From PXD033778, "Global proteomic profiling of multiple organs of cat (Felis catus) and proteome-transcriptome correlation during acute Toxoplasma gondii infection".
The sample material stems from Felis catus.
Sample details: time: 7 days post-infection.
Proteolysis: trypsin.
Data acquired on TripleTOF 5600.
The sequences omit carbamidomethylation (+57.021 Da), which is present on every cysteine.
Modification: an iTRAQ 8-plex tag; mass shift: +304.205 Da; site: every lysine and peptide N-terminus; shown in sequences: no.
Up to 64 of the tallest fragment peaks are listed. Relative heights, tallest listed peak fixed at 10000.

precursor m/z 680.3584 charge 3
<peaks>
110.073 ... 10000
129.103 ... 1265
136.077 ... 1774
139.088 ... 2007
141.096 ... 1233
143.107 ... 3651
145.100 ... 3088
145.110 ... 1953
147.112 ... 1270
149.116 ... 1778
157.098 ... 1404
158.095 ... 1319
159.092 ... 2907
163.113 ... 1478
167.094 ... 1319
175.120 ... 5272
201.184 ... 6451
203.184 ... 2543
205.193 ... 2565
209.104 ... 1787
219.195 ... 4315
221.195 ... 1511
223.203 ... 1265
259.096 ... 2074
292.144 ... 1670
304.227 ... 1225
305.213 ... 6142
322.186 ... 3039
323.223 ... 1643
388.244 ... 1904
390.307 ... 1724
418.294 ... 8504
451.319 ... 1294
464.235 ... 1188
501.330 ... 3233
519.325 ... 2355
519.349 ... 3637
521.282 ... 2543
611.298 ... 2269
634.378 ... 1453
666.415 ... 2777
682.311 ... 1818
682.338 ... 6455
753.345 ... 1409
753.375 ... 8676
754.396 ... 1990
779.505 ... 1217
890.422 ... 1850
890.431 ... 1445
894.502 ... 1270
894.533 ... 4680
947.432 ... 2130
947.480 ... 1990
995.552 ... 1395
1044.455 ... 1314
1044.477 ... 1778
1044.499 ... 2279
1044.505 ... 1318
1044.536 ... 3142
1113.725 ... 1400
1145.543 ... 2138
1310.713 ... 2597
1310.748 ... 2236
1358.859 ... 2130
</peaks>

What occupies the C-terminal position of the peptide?
It is arginine (R).

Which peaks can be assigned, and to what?
110.07  Imm-H
158.10  y1-NH3+
175.12  y1+
292.14  int. PGH
305.21  intact tag
390.31  a1+
418.29  b1+
464.24  y4+
501.33  b2-H2O+
519.35  b2+
611.30  y5+
666.42  b3+
682.34  y6+
753.38  y7+
779.51  b4+
890.43  y8+
894.53  b5+
1044.51  y10+
1145.54  y11+

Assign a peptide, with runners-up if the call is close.
#1 ITFLDTPGHAAFSAMR [very strong, 99%]

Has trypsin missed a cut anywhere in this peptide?
Zero missed sites.